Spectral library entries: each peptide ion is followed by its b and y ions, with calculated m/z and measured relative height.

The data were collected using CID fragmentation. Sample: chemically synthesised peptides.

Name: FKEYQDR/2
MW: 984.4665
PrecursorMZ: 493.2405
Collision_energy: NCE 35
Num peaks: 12
175.119 10 y(1)
276.171 22 b(2)
290.146 3 y(2)
405.213 14 b(3)
406.185 3 b(6)^2+
418.204 6 y(3)
419.706 24 y(6)^2+
568.277 2 b(4)
581.268 33 y(4)
710.310 100 y(5)
811.362 18 b(6)
838.405 1 y(6)

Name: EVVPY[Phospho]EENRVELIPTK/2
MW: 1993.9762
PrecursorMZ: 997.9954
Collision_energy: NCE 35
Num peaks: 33
345.213 53 y(3)
425.239 1 b(4)
458.297 10 y(4)
478.300 2 y(8)^2+
571.381 8 y(5)
598.753 6 b(9)^2+
599.843 1 y(10)^2+
648.287 2 b(10)^2+
664.364 2 y(11)^2+
668.269 2 b(5)
700.424 8 y(6)
712.808 5 b(11)^2+
769.350 6 b(12)^2+
785.879 9 y(12)^2+
799.492 6 y(7)
825.892 12 b(13)^2+
834.406 100 y(13)^2+
883.940 17 y(14)^2+
924.943 10 b(15)^2+
926.354 3 b(7)
933.474 23 y(15)^2+
955.594 13 y(8)
1069.636 5 y(9)
1196.498 2 b(9)
1198.679 5 y(10)
1295.567 5 b(10)
1327.722 2 y(11)
1424.609 6 b(11)
1537.693 6 b(12)
1570.751 3 y(12)
1650.777 32 b(13)
1667.804 9 y(13)
1848.878 1 b(15)

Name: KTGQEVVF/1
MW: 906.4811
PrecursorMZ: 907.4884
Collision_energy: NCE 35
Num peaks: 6
287.171 1 b(3)
415.230 2 b(4)
544.273 9 b(5)
643.341 37 b(6)
742.409 100 b(7)
779.393 4 y(7)

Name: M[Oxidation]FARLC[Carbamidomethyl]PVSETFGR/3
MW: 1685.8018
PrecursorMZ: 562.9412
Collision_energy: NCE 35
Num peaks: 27
175.119 2 y(1)
232.140 2 y(2)
261.628 1 b(4)^2+
295.111 4 b(2)
318.170 2 b(5)^2+
348.669 2 y(6)^2+
366.148 8 b(3)
379.209 10 y(3)
398.203 34 y(7)^2+
446.730 41 y(8)^2+
480.257 18 y(4)
496.246 49 b(8)^2+
522.249 3 b(4)
526.745 10 y(9)^2+
539.762 20 b(9)^2+
604.284 6 b(10)^2+
609.299 20 y(5)
635.333 7 b(5)
654.807 8 b(11)^2+
661.338 3 y(11)^2+
696.331 100 y(6)
728.342 3 b(12)^2+
756.852 2 b(13)^2+
770.390 7 y(13)^2+
795.400 43 y(7)
892.452 27 y(8)
991.485 5 b(8)